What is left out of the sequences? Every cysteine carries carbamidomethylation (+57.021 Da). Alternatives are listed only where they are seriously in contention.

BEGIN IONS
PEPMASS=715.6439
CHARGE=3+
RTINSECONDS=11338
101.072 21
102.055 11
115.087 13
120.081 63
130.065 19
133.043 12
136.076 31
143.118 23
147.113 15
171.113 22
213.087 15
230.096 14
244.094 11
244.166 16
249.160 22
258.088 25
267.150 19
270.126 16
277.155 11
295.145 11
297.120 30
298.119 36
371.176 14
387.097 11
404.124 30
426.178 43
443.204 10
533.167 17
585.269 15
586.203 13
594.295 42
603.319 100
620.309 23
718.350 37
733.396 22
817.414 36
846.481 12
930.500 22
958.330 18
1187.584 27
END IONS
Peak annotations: 147.113 [y1 +K], 603.319 [y5], 718.350 [y6 +D], 817.414 [y7 +V], 930.500 [y8 +L], 1187.584 [y10 +PC], 594.295 [y10(2+)], 298.119 [b2 +[Gln->pyro-Glu]-QW], 426.178 [b3 +Q], 586.203 [b4 +C], 958.330 [b7 +DQE], 270.126 [a2], 213.087 [int DP], 244.094 [int DQ], 371.176 [int PCL], 404.124 [int QCD], 533.167 [int CDQE], 585.269 [int PCLVD], 101.072 [Q immonium], 102.055 [E immonium], 133.043 [C(cam) immonium]
Call: [Gln->pyro-Glu]-QWQCDQEPCLVDPDMIK, 0.99
Formula: C91H137N23O31S3; Calculated monoisotopic mass: 2143.9013 Da; Bonds covered: 9 of 16; Precursor neutral mass: 2143.910 Da

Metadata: Sample: Homo sapiens. The sample: material: colorectal tissue, microdissected cells (FFPE); clinical group: adenoma. Proteolytic enzyme: trypsin. Fragmentation was done with HCD.